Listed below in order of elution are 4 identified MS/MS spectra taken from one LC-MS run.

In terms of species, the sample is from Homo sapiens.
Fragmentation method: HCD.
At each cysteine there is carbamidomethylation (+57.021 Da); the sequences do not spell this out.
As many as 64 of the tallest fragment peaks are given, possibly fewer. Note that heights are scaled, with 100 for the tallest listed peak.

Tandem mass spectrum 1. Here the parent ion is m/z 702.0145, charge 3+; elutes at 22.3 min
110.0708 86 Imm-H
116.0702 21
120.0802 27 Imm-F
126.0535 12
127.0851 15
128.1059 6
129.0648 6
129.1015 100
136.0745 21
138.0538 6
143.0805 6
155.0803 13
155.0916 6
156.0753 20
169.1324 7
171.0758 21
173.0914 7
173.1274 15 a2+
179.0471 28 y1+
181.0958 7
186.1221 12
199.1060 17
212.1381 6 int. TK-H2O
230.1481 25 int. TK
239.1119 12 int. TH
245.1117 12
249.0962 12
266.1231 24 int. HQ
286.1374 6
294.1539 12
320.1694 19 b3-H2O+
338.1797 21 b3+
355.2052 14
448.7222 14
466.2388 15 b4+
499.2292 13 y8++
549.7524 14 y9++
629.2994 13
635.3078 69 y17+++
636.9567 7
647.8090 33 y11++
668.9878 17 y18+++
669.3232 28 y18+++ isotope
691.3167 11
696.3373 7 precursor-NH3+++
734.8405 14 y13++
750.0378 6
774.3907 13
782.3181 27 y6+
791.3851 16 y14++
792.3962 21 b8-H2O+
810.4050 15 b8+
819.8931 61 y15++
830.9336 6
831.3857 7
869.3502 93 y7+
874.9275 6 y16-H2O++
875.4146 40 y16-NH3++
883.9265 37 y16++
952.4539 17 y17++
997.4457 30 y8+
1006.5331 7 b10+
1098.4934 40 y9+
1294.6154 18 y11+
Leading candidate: VTHQGLSSPVTKSFNRGEC [very high, 99%]
Error: +2.3 ppm

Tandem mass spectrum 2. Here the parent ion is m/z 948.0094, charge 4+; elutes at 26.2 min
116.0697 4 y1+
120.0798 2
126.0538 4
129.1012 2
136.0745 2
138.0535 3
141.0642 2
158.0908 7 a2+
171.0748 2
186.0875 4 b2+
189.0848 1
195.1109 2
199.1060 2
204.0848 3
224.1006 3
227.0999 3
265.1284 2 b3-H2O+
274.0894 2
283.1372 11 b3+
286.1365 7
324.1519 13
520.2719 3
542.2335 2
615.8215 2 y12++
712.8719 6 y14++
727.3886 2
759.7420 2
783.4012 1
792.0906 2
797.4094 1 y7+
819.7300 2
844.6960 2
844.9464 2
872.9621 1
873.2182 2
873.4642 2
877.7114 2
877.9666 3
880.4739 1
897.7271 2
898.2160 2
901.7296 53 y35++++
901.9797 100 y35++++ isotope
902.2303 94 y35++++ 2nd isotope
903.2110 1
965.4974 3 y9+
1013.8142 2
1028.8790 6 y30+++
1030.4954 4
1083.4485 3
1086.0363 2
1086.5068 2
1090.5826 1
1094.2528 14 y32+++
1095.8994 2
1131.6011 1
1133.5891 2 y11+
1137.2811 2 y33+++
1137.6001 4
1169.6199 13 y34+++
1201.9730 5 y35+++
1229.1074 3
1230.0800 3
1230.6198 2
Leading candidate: NAPPEPVPPPRAAPAPTHVRSPQPPPPAPAPARDELP [high, 90%]
Error: +4.6 ppm

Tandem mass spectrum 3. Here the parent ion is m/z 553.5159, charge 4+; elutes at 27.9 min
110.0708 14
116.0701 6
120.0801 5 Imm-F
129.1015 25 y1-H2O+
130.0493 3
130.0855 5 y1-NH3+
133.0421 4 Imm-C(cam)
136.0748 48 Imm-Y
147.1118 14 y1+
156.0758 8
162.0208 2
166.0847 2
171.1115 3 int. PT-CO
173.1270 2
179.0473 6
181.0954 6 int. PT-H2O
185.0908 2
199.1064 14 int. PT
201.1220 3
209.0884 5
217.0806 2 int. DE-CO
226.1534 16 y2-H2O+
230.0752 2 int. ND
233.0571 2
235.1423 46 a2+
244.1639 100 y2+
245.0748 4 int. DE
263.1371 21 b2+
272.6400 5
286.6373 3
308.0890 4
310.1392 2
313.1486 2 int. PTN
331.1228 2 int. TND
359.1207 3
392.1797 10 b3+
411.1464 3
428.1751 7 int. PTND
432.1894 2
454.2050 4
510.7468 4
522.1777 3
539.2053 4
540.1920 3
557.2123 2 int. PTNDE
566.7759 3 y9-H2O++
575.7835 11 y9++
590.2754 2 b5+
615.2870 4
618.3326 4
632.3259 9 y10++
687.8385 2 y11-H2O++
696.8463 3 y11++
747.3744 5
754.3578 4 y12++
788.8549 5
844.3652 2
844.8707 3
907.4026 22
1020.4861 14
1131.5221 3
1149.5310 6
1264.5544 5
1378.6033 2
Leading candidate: YVEPTNDEICEAFRKDPK [very high, 99%]
Error: +1.4 ppm

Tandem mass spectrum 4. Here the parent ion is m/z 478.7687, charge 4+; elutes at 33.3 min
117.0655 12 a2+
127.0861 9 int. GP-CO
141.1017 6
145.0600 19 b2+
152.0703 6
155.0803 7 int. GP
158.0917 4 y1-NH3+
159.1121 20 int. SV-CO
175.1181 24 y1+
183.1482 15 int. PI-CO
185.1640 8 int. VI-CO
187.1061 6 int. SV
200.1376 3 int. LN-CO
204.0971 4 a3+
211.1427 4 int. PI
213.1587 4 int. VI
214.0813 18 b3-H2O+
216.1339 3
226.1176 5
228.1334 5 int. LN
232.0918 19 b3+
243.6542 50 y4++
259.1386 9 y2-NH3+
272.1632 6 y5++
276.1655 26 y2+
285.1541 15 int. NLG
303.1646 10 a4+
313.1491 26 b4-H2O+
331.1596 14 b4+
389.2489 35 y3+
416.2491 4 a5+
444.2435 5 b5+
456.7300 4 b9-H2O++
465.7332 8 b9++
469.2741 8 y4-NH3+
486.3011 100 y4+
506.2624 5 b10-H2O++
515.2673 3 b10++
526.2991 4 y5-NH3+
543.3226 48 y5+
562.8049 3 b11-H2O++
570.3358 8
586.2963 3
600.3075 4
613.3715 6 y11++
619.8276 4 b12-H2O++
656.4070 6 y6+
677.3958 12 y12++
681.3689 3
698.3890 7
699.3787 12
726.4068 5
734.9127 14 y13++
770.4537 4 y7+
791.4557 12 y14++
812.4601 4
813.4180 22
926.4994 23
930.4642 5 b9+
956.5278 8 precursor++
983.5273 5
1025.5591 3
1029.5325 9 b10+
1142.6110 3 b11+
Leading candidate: SGSVIDQSRVLNLGPITR [very high, 99%]
Error: -4.2 ppm